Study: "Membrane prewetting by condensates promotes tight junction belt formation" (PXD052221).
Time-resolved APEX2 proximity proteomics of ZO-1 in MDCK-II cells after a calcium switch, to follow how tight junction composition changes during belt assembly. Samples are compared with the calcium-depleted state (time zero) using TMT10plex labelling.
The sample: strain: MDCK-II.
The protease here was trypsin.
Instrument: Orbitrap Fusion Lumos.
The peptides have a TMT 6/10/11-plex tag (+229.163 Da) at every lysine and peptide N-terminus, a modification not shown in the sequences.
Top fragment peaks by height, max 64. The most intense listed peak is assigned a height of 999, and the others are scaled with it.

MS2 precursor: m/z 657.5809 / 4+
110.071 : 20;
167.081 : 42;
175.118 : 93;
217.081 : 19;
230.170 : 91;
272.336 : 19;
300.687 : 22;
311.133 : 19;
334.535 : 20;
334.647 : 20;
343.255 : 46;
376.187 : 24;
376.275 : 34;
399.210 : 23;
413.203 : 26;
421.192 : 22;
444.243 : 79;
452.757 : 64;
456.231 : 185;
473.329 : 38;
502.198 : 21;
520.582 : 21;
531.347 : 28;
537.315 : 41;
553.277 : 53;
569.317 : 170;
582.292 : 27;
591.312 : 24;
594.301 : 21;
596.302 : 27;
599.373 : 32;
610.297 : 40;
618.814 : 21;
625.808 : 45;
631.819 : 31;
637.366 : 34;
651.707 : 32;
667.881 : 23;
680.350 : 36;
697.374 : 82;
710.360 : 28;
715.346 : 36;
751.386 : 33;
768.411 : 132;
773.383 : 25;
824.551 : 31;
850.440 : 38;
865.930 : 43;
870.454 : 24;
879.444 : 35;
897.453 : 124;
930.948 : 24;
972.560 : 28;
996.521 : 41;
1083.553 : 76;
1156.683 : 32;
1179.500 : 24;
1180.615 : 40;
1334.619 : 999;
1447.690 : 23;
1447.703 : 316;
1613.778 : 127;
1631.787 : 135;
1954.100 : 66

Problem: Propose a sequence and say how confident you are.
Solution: RVDSAEW[Dioxidation]GGDLPSVEAQLGSHR (probable)

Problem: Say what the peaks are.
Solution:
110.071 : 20 immonium H;
167.081 : 42 unknown;
175.118 : 93 y1;
217.081 : 19 unknown;
230.170 : 91 intact tag;
272.336 : 19 unknown;
300.687 : 22 b3^2;
311.133 : 19 unknown;
334.535 : 20 unknown;
334.647 : 20 unknown;
343.255 : 46 unknown;
376.187 : 24 unknown;
376.275 : 34 unknown;
399.210 : 23 y3;
413.203 : 26 int DLPS;
421.192 : 22 unknown;
444.243 : 79 b6^2;
452.757 : 64 unknown;
456.231 : 185 y4;
473.329 : 38 unknown;
502.198 : 21 unknown;
520.582 : 21 unknown;
531.347 : 28 unknown;
537.315 : 41 unknown;
553.277 : 53 b7^2;
569.317 : 170 y5;
582.292 : 27 y11-17^2;
591.312 : 24 unknown;
594.301 : 21 unknown;
596.302 : 27 unknown;
599.373 : 32 unknown;
610.297 : 40 b9^2;
618.814 : 21 unknown;
625.808 : 45 unknown;
631.819 : 31 unknown;
637.366 : 34 unknown;
651.707 : 32 unknown;
667.881 : 23 unknown;
680.350 : 36 y6-17;
697.374 : 82 y6;
710.360 : 28 unknown;
715.346 : 36 b11-18^2;
751.386 : 33 y7-17;
768.411 : 132 y7;
773.383 : 25 unknown;
824.551 : 31 unknown;
850.440 : 38 unknown;
865.930 : 43 b14^2;
870.454 : 24 b6-17;
879.444 : 35 y8-18;
897.453 : 124 y8;
930.948 : 24 unknown;
972.560 : 28 unknown;
996.521 : 41 y9;
1083.553 : 76 y10;
1156.683 : 32 unknown;
1179.500 : 24 unknown;
1180.615 : 40 y11;
1334.619 : 999 b10;
1447.690 : 23 unknown;
1447.703 : 316 b11;
1613.778 : 127 b13-18;
1631.787 : 135 b13;
1954.100 : 66 unknown

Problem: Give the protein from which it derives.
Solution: Plectin (PLEC, A0A8I3N0L9), residues 617 to 638.

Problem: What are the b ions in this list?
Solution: b3, b6, b7, b9, b10, b11, b13 and b14.